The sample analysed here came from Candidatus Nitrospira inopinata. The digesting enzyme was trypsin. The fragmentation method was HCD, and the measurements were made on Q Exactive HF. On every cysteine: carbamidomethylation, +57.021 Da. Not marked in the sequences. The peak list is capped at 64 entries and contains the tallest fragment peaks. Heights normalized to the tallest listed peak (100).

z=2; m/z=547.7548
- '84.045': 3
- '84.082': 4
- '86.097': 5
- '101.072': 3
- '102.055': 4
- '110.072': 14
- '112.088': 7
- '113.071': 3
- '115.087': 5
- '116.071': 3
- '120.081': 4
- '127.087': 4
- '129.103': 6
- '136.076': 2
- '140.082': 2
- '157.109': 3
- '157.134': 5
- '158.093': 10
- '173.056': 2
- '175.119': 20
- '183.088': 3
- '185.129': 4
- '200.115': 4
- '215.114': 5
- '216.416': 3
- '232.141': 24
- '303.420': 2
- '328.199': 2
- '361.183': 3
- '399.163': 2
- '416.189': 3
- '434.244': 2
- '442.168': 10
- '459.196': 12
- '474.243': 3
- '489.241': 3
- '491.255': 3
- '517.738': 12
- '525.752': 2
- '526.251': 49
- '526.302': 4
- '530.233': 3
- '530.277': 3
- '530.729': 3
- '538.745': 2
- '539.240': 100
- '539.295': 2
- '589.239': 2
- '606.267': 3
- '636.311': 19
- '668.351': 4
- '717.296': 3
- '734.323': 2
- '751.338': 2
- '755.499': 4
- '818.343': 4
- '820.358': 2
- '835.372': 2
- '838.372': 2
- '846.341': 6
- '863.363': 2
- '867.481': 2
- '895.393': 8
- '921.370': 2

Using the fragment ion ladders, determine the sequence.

Precursor neutral mass is 1093.495 Da (m/z 547.7548, charge state 2+).

Reading from the C-terminal end, the y series starts at water plus a proton (19.018):
y1 175.119: +156.101 = R
y2 232.141: +57.022 = G
y3 361.183: +129.042 = E
y4 489.241: +128.058 = Q
y5 636.311: +147.070 = F
y6 751.338: +115.027 = D
y7 838.372: +87.034 = S
y8 895.393: +57.021 = G
MH+ - last y ion: 199.11 = possibly A + Q

b fragments, read from the N-terminus, starting with one proton (1.007):
b? 200.115: +199.108 = possibly A + Q
b? 459.196: +259.081 = possibly C(+57.02) + V, or M + Q
b? 606.267: +147.071 = F
b? 734.323: +128.056 = Q
b? 863.363: +129.040 = E
From the last b ion to the whole peptide (MH+ - H2O): 213.13 = possibly G + R, or N + V

These steps get as far as {199.108}GSDFQEGR, leaving the gaps open.

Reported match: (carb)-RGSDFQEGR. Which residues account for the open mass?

The gap of 199.108 is (carb)-R, calculated 199.107.
The whole peptide comes to 1093.490 Da, against 1093.495 measured.

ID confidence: very likely
Fragment annotation: precursor-NH3(2+) at 539.240 | y2 at 232.141 | y1 at 175.119 | y5 at 636.311 | b4 at 459.196 | b4-NH3 at 442.168 | y1-NH3 at 158.093 | y8 at 895.393 | imm R-NH3 at 112.088 | b7-NH3 at 846.341 | y2-NH3 at 215.114 | imm F at 120.081 | imm E at 102.055 | b1 at 200.115 | imm E-H2O at 84.045 | y4 at 489.241 | y3 at 361.183 | b5 at 606.267 | b6-NH3 at 717.296 | y1-H2O at 157.109 | imm Q at 101.072 | y6 at 751.338 | b7 at 863.363 | y7-H2O at 820.358 | a7 at 835.372 | b6 at 734.323 | y7 at 838.372 | b5-NH3 at 589.239 | precursor-H2O(2+) at 538.745